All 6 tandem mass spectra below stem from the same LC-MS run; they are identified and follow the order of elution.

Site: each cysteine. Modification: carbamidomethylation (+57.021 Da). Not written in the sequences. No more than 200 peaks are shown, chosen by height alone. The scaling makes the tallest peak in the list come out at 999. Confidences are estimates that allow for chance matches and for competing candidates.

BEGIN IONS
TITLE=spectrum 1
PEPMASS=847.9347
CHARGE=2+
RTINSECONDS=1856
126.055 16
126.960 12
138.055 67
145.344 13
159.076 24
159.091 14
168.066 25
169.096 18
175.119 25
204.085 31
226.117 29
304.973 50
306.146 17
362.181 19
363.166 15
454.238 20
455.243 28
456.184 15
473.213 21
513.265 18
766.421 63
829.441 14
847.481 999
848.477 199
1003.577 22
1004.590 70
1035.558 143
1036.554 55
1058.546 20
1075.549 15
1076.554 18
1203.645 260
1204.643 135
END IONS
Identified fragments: 513.265 -> y5, 766.421 -> y7 +PR, 1035.558 -> y10 +PTA, 1203.645 -> y12 +PA, 306.146 -> b3 +FGT, 363.166 -> b4 +G, 473.213 -> b5-H2O, 159.076 -> int(GT), 169.096 -> int(PA), 226.117 -> int(QP), 1036.554 -> y10+i, 1204.643 -> y12+i
Sequence: FGTGQPAPTAPRPPGDK as its M+1 isotope (90%)
Formula: C75H116N22O23; Share of listed intensity explained: 32%; Order not shown by the fragments: F1-T3, P6-A7, P8-A10, P11-R12, P13-K17

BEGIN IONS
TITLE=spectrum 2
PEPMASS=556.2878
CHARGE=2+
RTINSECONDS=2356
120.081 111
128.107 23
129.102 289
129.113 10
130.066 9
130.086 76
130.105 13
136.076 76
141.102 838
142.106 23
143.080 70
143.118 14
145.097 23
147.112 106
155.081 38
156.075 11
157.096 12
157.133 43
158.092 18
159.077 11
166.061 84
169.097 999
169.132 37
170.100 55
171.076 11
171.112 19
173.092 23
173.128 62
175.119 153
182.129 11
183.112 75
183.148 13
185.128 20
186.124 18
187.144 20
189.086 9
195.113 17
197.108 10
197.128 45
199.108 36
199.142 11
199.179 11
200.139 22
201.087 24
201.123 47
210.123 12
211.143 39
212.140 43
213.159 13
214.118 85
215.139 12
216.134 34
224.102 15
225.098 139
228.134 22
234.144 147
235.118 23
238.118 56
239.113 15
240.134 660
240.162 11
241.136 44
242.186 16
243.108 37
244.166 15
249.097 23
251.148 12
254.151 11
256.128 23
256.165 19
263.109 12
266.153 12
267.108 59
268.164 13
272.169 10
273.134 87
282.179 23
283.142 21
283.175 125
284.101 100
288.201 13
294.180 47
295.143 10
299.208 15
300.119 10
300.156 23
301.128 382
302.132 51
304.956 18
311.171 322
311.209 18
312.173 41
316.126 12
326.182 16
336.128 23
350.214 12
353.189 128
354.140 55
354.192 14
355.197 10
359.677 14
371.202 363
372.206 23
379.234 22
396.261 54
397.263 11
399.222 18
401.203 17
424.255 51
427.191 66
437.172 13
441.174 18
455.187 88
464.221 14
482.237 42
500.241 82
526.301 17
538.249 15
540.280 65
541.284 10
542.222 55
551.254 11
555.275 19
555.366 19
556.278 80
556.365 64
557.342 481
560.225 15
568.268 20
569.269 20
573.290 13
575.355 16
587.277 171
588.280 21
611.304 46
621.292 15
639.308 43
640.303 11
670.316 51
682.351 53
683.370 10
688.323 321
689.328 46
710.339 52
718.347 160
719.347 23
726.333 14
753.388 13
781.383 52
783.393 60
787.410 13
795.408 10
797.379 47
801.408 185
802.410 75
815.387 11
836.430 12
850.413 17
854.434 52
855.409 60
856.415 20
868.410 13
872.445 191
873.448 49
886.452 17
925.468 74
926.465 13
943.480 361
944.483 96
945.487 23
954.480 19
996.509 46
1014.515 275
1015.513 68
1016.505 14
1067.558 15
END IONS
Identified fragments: 147.112 -> y1 +K, 234.144 -> y2 +S, 371.202 -> y3 +H, 500.241 -> y4 +E, 587.277 -> y5 +S, 688.323 -> y6 +T, 801.408 -> y7 +L, 401.203 -> y7^2, 872.445 -> y8 +A, 943.480 -> y9 +A, 1014.515 -> y10 +A, 169.097 -> b2 +PA, 240.134 -> b3 +A, 311.171 -> b4 +A, 424.255 -> b5 +L, 129.102 -> y1-H2O, 130.086 -> y1-NH3, 216.134 -> y2-H2O, 353.189 -> y3-H2O, 482.237 -> y4-H2O, 670.316 -> y6-H2O, 783.393 -> y7-H2O, 854.434 -> y8-H2O, 925.468 -> y9-H2O, 996.509 -> y10-H2O, 141.102 -> a2, 212.140 -> a3, 283.175 -> a4, 396.261 -> a5, 143.080 -> int(AA), 157.133 -> int(AL-CO), 171.076 -> int(TS-H2O), 185.128 -> int(AL), 187.144 -> int(LT-CO), 189.086 -> int(TS), 197.128 -> int(LT-H2O), 214.118 -> int(AAA), 215.139 -> int(LT), 225.098 -> int(HS), 239.113 -> int(EH-CO), 249.097 -> int(EH-H2O), 256.165 -> int(AAL), 267.108 -> int(EH), 336.128 -> int(SEH-H2O), 354.140 -> int(SEH), 441.174 -> int(SEHS), 455.187 -> int(TSEH), 142.106 -> a2+i, 170.100 -> b2+i, 241.136 -> b3+i, 312.173 -> b4+i, 354.192 -> y3-H2O+i, 372.206 -> y3+i, 397.263 -> a5+i, 588.280 -> y5+i, 689.328 -> y6+i, 802.410 -> y7+i, 873.448 -> y8+i, 926.465 -> y9-H2O+i, 944.483 -> y9+i, 945.487 -> y9+2i, 1015.513 -> y10+i
Sequence: PAAALTSEHSK (99%)
Formula: C47H78N14O17; Share of listed intensity explained: 65%; Order not shown by the fragments: none

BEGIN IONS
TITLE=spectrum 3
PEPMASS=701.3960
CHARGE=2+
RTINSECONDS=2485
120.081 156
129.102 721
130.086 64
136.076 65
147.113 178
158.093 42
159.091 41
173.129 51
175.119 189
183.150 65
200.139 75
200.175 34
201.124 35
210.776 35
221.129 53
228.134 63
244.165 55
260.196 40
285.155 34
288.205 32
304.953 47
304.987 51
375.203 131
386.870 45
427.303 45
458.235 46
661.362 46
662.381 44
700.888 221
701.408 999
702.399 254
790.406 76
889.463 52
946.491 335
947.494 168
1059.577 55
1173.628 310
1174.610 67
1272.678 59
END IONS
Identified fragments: 175.119 -> y1 +R, 661.362 -> y7, 790.406 -> y8 +E, 889.463 -> y9 +V, 946.491 -> y10 +G, 1059.577 -> y11 +L, 1173.628 -> y12 +N, 1272.678 -> y13 +V, 158.093 -> y1-NH3, 200.175 -> a2, 228.134 -> int(LGG), 285.155 -> int(NLG), 947.494 -> y10+i
Sequence: KVNLGVESLGGATR as its M+1 isotope (99%)
Formula: C59H105N19O20; Share of listed intensity explained: 29%; Order not shown by the fragments: S8-T13

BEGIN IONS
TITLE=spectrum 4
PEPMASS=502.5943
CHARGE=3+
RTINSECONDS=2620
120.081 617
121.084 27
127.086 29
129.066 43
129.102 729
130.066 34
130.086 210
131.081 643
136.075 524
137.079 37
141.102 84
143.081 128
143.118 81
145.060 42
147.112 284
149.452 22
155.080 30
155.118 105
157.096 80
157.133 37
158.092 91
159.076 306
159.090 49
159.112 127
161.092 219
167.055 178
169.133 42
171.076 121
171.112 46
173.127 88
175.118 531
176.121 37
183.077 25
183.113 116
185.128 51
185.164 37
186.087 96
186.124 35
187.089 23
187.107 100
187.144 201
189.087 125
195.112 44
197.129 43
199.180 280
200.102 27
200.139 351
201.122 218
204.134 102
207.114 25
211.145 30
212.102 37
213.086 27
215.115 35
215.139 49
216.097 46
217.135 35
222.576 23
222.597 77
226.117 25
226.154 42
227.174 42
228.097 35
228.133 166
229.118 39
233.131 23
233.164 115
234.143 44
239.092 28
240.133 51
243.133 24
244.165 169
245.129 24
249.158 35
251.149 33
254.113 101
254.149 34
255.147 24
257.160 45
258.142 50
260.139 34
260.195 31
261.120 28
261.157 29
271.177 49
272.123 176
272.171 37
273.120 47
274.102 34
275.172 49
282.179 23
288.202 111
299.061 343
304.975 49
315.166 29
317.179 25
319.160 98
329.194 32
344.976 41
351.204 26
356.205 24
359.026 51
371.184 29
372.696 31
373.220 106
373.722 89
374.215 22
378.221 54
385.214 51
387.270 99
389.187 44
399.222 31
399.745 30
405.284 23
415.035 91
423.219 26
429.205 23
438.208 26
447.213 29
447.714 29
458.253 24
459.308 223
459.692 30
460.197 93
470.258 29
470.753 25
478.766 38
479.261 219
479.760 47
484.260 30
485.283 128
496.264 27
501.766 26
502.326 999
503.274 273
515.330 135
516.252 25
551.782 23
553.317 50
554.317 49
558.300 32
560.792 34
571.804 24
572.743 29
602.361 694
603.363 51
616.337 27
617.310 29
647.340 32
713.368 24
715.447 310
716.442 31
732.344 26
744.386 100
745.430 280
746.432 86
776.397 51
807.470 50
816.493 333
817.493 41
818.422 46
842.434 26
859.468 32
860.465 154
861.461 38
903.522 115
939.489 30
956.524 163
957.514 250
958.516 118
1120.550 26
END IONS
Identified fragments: 147.112 -> y1 +K, 244.165 -> y2 +P, 745.430 -> y6, 373.220 -> y6^2, 860.465 -> y7 +N[Deamidated], 957.514 -> y8 +P, 479.261 -> y8^2, 560.792 -> y9^2 +Y, 159.076 -> b2 +SA, 273.120 -> b3 +N, 129.102 -> y1-H2O, 130.086 -> y1-NH3, 226.154 -> y2-H2O, 470.258 -> y8-H2O^2, 551.782 -> y9-H2O^2, 131.081 -> a2, 120.081 -> immonium F, 136.075 -> immonium Y, 121.084 -> immonium F+i, 137.079 -> immonium Y+i, 373.722 -> y6^2+i, 479.760 -> y8^2+i, 746.432 -> y6+i, 861.461 -> y7+i, 958.516 -> y8+i
Sequence: SANIYPN[Deamidated]FRPTPK (99%)
Formula: C69H104N18O20; Share of listed intensity explained: 30%; Order not shown by the fragments: S1-A2, F8-T11

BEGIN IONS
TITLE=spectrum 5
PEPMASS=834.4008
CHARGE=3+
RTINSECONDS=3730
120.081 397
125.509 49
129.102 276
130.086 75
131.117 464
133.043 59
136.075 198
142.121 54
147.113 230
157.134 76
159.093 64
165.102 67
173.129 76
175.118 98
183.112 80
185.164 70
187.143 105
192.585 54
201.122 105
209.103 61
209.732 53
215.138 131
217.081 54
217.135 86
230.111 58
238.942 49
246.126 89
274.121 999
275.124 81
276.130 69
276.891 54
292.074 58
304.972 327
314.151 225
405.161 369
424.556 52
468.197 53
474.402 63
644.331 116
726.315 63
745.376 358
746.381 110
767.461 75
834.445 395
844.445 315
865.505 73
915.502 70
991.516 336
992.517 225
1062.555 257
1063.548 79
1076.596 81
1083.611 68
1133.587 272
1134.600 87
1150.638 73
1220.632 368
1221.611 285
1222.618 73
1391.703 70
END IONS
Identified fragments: 147.113 -> y1 +K, 644.331 -> y6, 745.376 -> y7 +T, 844.445 -> y8 +V, 991.516 -> y9 +F, 1062.555 -> y10 +A, 1133.587 -> y11 +A, 1220.632 -> y12 +S, 274.121 -> b2 +LC, 405.161 -> b3 +M, 129.102 -> y1-H2O, 130.086 -> y1-NH3, 314.151 -> y6-NH3^2, 246.126 -> a2, 173.129 -> int(LS-CO), 183.112 -> int(LS-H2O), 201.122 -> int(LS), 209.103 -> int(HA), 217.081 -> int(SE), 230.111 -> int(SAA), 120.081 -> immonium F, 133.043 -> immonium C(cam), 275.124 -> b2+i, 746.381 -> y7+i, 992.517 -> y9+i, 1134.600 -> y11+i
Sequence: LCMLSETGSSNVSAAFVTSTHATK as its M+2 isotope (90%)
Formula: C104H171N29O38S2; Share of listed intensity explained: 61%; Order not shown by the fragments: L1-C2, L4-V12, S19-T23

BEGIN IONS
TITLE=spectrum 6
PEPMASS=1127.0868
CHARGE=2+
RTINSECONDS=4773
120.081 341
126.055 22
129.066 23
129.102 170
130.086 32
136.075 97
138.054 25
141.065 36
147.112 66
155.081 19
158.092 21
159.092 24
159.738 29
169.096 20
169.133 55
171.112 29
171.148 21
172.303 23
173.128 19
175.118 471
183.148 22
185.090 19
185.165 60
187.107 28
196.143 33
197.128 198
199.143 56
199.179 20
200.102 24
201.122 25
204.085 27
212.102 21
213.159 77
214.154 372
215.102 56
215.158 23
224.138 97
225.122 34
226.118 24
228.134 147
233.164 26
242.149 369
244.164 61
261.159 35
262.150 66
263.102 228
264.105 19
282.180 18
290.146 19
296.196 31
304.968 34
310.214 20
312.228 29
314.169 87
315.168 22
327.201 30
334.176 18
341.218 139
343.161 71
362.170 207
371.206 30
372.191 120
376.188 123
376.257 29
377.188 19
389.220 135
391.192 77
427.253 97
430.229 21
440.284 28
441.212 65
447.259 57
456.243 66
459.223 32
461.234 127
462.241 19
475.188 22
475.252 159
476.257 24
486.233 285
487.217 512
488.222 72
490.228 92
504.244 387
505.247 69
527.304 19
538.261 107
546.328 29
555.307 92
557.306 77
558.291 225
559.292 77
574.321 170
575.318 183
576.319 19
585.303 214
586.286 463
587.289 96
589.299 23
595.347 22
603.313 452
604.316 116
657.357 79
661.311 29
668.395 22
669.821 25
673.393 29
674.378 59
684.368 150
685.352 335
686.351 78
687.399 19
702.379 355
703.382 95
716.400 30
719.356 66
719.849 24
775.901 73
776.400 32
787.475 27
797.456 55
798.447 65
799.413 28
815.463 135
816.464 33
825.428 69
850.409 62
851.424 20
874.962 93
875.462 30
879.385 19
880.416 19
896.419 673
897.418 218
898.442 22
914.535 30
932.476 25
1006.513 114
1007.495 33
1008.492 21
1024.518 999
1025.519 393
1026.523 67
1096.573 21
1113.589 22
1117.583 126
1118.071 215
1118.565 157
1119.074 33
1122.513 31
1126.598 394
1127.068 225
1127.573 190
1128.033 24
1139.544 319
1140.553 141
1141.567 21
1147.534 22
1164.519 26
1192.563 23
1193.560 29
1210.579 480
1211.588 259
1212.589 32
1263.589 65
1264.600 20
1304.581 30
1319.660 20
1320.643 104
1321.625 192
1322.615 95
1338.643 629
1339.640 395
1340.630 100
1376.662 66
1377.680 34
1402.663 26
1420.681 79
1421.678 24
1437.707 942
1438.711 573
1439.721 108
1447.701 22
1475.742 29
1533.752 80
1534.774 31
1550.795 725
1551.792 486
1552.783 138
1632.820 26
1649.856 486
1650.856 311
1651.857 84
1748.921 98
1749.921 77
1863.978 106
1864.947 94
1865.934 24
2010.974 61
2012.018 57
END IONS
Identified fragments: 175.118 -> y1 +R, 290.146 -> y2 +D, 391.192 -> y3 +T, 538.261 -> y4 +F, 896.419 -> y7 +PNF, 1024.518 -> y8 +K, 1139.544 -> y9 +D, 1210.579 -> y10 +A, 1338.643 -> y11 +Q, 669.821 -> y11^2, 1437.707 -> y12 +V, 719.356 -> y12^2, 1550.795 -> y13 +I, 775.901 -> y13^2, 1649.856 -> y14 +V, 825.428 -> y14^2, 1748.921 -> y15 +V, 874.962 -> y15^2, 932.476 -> y16^2 +D, 242.149 -> b2 +QL, 389.220 -> b3 +F, 504.244 -> b4 +D, 603.313 -> b5 +V, 702.379 -> b6 +V, 815.463 -> b7 +I, 914.535 -> b8 +V, 158.092 -> y1-NH3, 879.385 -> y7-NH3, 1006.513 -> y8-H2O, 1007.495 -> y8-NH3, 1122.513 -> y9-NH3, 1192.563 -> y10-H2O, 1193.560 -> y10-NH3, 1320.643 -> y11-H2O, 1321.625 -> y11-NH3, 661.311 -> y11-NH3^2, 1420.681 -> y12-NH3, 1533.752 -> y13-NH3, 1632.820 -> y14-NH3, 224.138 -> b2-H2O, 225.122 -> b2-NH3, 371.206 -> b3-H2O, 372.191 -> b3-NH3, 486.233 -> b4-H2O, 487.217 -> b4-NH3, 585.303 -> b5-H2O, 586.286 -> b5-NH3, 684.368 -> b6-H2O, 685.352 -> b6-NH3, 797.456 -> b7-H2O, 798.447 -> b7-NH3, 214.154 -> a2, 575.318 -> a5, 1117.583 -> parent-H2O^2, 1118.071 -> parent-NH3^2, 171.148 -> int(VV-CO), 185.165 -> int(VI-CO), 187.107 -> int(DV-CO), 199.143 -> int(VV), 200.102 -> int(QA), 212.102 -> int(PN), 213.159 -> int(VI), 215.102 -> int(DV), 228.134 -> int(VQ), 233.164 -> int(LF-CO), 261.159 -> int(LF), 263.102 -> int(FD), 312.228 -> int(VVI), 314.169 -> int(DVV), 315.168 -> int(ADK), 341.218 -> int(IVQ), 362.170 -> int(FDV), 376.188 -> int(LFD), 427.253 -> int(DVVI), 440.284 -> int(VIVQ), 475.252 -> int(LFDV), 120.081 -> immonium F, 215.158 -> a2+i, 264.105 -> int(FD)+i, 377.188 -> int(LFD)+i, 476.257 -> int(LFDV)+i, 488.222 -> b4-NH3+i, 505.247 -> b4+i, 576.319 -> a5+i, 587.289 -> b5-NH3+i, 604.316 -> b5+i, 686.351 -> b6-NH3+i, 703.382 -> b6+i, 776.400 -> y13^2+i, 816.464 -> b7+i, 875.462 -> y15^2+i, 897.418 -> y7+i, 1008.492 -> y8-NH3+i, 1025.519 -> y8+i, 1026.523 -> y8+2i, 1118.565 -> parent-NH3^2+i, 1119.074 -> parent-NH3^2+2i, 1140.553 -> y9+i, 1211.588 -> y10+i, 1212.589 -> y10+2i, 1339.640 -> y11+i, 1421.678 -> y12-NH3+i, 1438.711 -> y12+i, 1439.721 -> y12+2i, 1551.792 -> y13+i, 1552.783 -> y13+2i, 1650.856 -> y14+i, 1651.857 -> y14+2i, 1749.921 -> y15+i
Sequence: QLFDVVIVQADKPNFFTDR as its M+1 isotope (99%)
Formula: C104H158N26O30; Share of listed intensity explained: 79%; Order not shown by the fragments: Q1-L2, P13-F15

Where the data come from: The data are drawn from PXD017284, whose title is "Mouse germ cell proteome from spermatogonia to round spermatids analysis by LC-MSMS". The sample was obtained from Mus musculus. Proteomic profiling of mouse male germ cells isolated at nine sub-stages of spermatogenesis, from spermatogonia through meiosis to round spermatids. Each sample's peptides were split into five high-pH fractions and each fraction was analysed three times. Conditions of this sample: material: male germ cells; fraction: fraction 4. Proteolysis was carried out with trypsin. For these measurements the instrument was Q Exactive HF and fragmentation was done by HCD.